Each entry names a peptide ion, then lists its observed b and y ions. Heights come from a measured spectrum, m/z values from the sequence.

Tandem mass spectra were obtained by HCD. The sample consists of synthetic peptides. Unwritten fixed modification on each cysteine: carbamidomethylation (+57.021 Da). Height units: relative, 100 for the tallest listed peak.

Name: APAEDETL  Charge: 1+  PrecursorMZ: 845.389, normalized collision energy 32
169.097 100 b2
233.150 17 y2
240.134 64 b3
369.177 70 b4
484.204 80 b5
613.246 69 b6
714.294 36 b7
774.352 58 y7

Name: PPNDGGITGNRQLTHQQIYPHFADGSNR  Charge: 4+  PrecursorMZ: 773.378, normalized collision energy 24
424.183 15 b4
433.215 54 y4
452.207 8 y8++
500.733 77 y9++
548.242 8 y5
562.948 15 b16+++
582.265 15 y10++
605.635 77 b17+++
619.279 31 y6
643.329 77 b18+++
697.684 100 b19+++
766.348 46 y7
766.866 8 y13++
775.721 54 b21+++
779.890 15 b15++
780.384 15 y20+++
824.744 15 b22+++
886.765 46 b24+++
889.776 31 y24+++
903.407 8 y8
907.948 15 b17++
964.490 15 b18++
966.133 23 y26+++
998.484 31 y27+++
1000.460 77 y9
1046.022 54 b19++
1163.523 23 y10

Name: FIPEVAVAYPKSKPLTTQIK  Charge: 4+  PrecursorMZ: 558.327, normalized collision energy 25
261.160 8 b2
400.747 1 y7++
582.017 2 y16+++
620.885 3 y11++
625.031 1 y17+++
657.382 100 y18+++
657.703 85 b18+++
702.417 2 y12++
737.935 5 y13++
787.469 4 y14++
800.488 2 y7
822.988 6 y15++
872.522 9 y16++
937.043 3 y17++

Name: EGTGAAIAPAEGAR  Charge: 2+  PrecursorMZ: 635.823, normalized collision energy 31
175.119 4 y1
187.071 4 b2
288.119 3 b3
303.178 8 y3
345.140 2 b4
416.178 7 b5
432.220 1 y4
487.215 9 b6
503.257 2 y5
600.299 77 b7
671.336 100 b8
784.431 63 y8
855.468 55 y9
926.505 13 y10
983.527 16 y11

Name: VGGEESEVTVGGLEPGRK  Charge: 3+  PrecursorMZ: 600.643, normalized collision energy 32
147.113 2 y1
157.097 29 b2
214.119 13 b3
229.148 6 y4++
343.161 7 b4
360.235 2 y3
378.722 4 y7++
407.233 14 y8++
456.767 11 y9++
457.288 83 y4
472.204 5 b5
507.291 15 y10++
556.825 12 y11++
559.236 2 b6
586.331 24 y5
621.346 9 y12++
664.862 28 y13++
688.278 15 b7
699.415 8 y6
729.383 25 y14++
756.436 23 y7
787.347 6 b8
793.905 6 y15++
813.458 100 y8
822.415 32 y16++
850.926 89 y17++
888.395 6 b9
912.526 27 y9
1013.574 38 y10
1101.506 2 b12
1112.642 12 y11
1241.685 4 y12
1328.717 3 y13

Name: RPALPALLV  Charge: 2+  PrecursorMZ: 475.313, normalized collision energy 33
118.086 6 y1
231.170 16 y2
268.171 6 b5++
303.690 3 b6++
360.232 2 b7++
438.282 7 b4
606.372 51 b6
719.456 100 b7
832.540 12 b8

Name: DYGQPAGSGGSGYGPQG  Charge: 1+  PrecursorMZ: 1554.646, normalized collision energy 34
204.098 6 y2
279.098 17 b2
301.151 91 y3
336.119 6 b3
358.172 76 y4
464.178 16 b4
521.235 20 y5
561.230 6 b5
578.257 20 y6
632.267 11 b6
665.289 16 y7
689.289 9 b7
722.310 12 y8
776.321 8 b8
779.332 21 y9
833.342 3 b9
866.364 11 y10
890.364 4 b10
923.385 26 y11
977.396 6 b11
994.422 4 y12
1034.417 4 b12
1091.475 100 y13
1197.481 5 b13
1254.502 4 b14

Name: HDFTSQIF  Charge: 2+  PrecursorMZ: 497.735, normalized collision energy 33
166.086 100 y1
253.093 18 b2
279.170 16 y2
400.162 12 b3
501.209 18 b4
588.241 17 b5
716.300 53 b6
829.384 8 b7